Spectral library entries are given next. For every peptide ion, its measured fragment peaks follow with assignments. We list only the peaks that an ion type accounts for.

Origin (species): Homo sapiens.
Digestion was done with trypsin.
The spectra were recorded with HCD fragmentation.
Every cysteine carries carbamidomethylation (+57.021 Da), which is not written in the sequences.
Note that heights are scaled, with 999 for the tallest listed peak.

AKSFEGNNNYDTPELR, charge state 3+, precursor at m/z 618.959
136.075   837 immonium Y
175.119   667 y1
200.139   254 b2
217.082   102 internal DT
227.103   101 internal PE
257.652   252 y4 2+
288.202   653 y2
417.244   105 y3
497.273   117 y4-NH3
514.297   999 y4
615.343   942 y5
730.371   888 y6
893.435   265 y7
962.424   98 b9
963.429   119 b9 isotope
Estimated confidence: high, 99%

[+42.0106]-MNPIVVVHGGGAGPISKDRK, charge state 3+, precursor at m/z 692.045
104.053   323 immonium M
110.071   241 immonium H
146.063   611 a1
174.058   472 b1
183.149   527 internal PI-CO
211.144   215 internal PI
288.101   372 b2
303.213   197 y2
310.212   355 internal PIV
409.281   312 internal PIVV
571.815   238 y12 2+
633.364   313 y5
640.346   866 y13 2+
689.881   405 y14 2+
739.416   813 y15 2+
788.947   999 y16 2+
845.484   330 y17 2+
894.017   854 y18 2+
1142.632   430 y12
Estimated confidence: high, 99%

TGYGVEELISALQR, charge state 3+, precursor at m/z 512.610
131.082   53 a2
136.076   116 immonium Y
159.077   55 b2
173.129   28 internal IS-CO
175.120   144 y1
183.114   27 internal IS-H2O
201.124   82 internal IS
229.118   26 internal VE
242.150   37 internal LQ
259.093   35 internal EE
286.152   71 y2-NH3
303.179   78 y2
379.162   32 b4
399.235   32 y3-NH3
415.183   28 internal GVEE
416.262   201 y3
450.235   39 a5
478.230   62 b5
487.300   207 y4
574.332   999 y5
589.259   45 b6-H2O
607.274   35 b6
687.417   275 y6
718.305   114 b7-H2O
736.319   104 b7
800.501   39 y7
821.407   28 a8
831.395   74 b8-H2O
849.401   74 b8
Estimated confidence: fairly high, 90%